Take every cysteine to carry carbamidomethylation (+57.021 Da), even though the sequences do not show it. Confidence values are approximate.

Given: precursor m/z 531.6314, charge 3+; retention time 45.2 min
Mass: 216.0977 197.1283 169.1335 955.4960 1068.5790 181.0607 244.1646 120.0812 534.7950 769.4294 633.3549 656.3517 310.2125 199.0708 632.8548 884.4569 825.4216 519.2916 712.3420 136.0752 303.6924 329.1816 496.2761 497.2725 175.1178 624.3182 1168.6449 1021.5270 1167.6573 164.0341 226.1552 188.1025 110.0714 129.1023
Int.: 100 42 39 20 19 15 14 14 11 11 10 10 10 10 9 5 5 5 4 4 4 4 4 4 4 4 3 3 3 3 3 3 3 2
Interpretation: SQIPVIADIHFQPK
Chance of being right: 0.99
Close rivals: none
Modifications: none
Calculated mass: 1591.8722 Da
Bonds covered: 10 of 13
Protein: 4-hydroxy-3-methylbut-2-en-1-yl diphosphate synthase (flavodoxin) (ispG, A0A9R0U7D7)
Location: 94-107
Protein's organism: Amycolatopsis mediterranei
Neutral mass: 1591.872 Da
Assigned peaks: 244.1646 [y2]; 519.2916 [y4]; 656.3517 [y5]; 769.4294 [y6]; 884.4569 [y7]; 955.4960 [y8]; 1068.5790 [y9]; 534.7950 [y9(2+)]; 1167.6573 [y10]; 632.8548 [y11(2+)]; 216.0977 [b2]; 329.1816 [b3]; 129.1023 [y1-H2O]; 226.1552 [y2-H2O]; 199.0708 [b2-NH3]; 188.1025 [a2]; 169.1335 [int(PV-CO)]; 197.1283 [int(PV)]; 310.2125 [int(IPV)]; 496.2761 [int(PVIAD)]; 110.0714 [immonium H]; 120.0812 [immonium F]; 633.3549 [y11(2+) isotope]

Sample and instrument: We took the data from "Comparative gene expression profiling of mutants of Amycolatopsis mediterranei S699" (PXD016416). The sample material stems from Amycolatopsis mediterranei S699. The sample: material: cells. The sample was digested using trypsin. Source instrument: Q Exactive.